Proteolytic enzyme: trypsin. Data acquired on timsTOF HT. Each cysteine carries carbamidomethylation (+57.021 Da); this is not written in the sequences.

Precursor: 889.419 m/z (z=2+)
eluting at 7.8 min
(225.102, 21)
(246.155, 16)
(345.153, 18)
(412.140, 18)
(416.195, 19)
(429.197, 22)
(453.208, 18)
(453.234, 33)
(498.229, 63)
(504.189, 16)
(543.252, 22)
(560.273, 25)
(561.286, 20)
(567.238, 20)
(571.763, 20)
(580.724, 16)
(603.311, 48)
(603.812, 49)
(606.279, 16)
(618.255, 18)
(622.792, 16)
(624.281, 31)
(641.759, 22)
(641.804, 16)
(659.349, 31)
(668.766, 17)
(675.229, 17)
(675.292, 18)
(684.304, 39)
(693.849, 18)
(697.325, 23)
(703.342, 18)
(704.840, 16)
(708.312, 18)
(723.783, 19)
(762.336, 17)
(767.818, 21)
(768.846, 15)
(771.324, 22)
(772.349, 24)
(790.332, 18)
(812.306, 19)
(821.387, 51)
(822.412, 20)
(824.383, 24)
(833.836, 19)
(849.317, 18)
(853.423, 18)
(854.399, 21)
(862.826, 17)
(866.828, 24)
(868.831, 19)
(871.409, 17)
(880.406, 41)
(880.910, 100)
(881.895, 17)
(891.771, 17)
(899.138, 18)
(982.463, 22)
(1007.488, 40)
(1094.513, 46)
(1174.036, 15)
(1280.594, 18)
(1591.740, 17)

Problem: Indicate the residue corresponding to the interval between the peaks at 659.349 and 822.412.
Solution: gap=163.063; residue=tyrosine (Y); residue mass=163.063

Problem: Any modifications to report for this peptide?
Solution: The answer is no.

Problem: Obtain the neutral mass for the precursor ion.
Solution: (m/z − 1.00728) × 2 = 1776.823 Da.

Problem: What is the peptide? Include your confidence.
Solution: HSATTWSGQYVGGAEAR, probability 99%

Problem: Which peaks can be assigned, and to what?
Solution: 880.910: parent-NH3++, 498.229: b5, 1094.513: y11, 880.406: parent-H2O++, 1007.488: y10, 684.304: b6, 659.349: y7, 560.273: y6, 543.252: y6-NH3, 225.102: b2, 822.412: y8, 1280.594: y12, 246.155: y2, 768.846: y15-NH3++

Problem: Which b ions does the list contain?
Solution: b2, b5 and b6.

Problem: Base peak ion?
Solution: The peak at m/z 880.910 belongs to parent-NH3++, i.e. the whole peptide after loss of ammonia.

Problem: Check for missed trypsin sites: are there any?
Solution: No site was missed.

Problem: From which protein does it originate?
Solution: Streptavidin (P22629, Streptomyces avidinii), residues 111 to 127.